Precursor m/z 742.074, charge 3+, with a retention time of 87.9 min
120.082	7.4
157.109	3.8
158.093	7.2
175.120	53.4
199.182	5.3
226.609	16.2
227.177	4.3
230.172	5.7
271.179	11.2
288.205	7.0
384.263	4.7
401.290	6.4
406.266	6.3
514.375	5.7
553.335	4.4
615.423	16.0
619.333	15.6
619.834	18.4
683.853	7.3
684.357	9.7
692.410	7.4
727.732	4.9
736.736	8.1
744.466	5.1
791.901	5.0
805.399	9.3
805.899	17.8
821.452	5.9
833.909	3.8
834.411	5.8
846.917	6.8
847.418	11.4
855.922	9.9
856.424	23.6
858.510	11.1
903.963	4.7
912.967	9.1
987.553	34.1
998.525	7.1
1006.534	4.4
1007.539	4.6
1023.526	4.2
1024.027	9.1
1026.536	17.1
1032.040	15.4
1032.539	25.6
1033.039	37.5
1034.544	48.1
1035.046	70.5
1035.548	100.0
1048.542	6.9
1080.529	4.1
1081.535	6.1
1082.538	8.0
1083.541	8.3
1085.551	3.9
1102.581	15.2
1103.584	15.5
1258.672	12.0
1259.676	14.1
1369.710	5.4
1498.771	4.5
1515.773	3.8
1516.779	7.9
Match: [+304.2071]-TFREQGVDENETLLLR
How sure: secure
Mods: a TMTpro tag on the N-terminus
Monoisotopic mass: 2223.1820 Da
Matched intensity: 44%
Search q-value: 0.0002
Precursor neutral mass: 2223.200 Da
Peak labels: 175.120 -> y1; 288.205 -> y2; 401.290 -> y3; 514.375 -> y4; 615.423 -> y5; 744.466 -> y6; 858.510 -> y7; 987.553 -> y8; 1102.581 -> y9; 1258.672 -> y11; 1515.773 -> y13; 406.266 -> b1; 553.335 -> b2; 619.333 -> b8++; 683.853 -> b9++; 805.399 -> b11++; 855.922 -> b12++; 157.109 -> y1-H2O; 158.093 -> y1-NH3; 271.179 -> y2-NH3; 384.263 -> y3-NH3; 1085.551 -> y9-NH3; 1369.710 -> y12-NH3; 692.410 -> b3-NH3; 821.452 -> b4-NH3; 1006.534 -> b6-NH3; 846.917 -> b12-H2O++; 120.082 -> imm F; 619.834 -> b8++ M+1; 684.357 -> b9++ M+1; 805.899 -> b11++ M+1; 847.418 -> b12-H2O++ M+1; 1007.539 -> b6-NH3 M+1; 1103.584 -> y9 M+1; 1259.676 -> y11 M+1

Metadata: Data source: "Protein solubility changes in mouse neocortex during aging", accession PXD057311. Organism of origin: Mus musculus. Proteins were cut into peptides with trypsin. These are HCD spectra acquired on Orbitrap Exploris 480.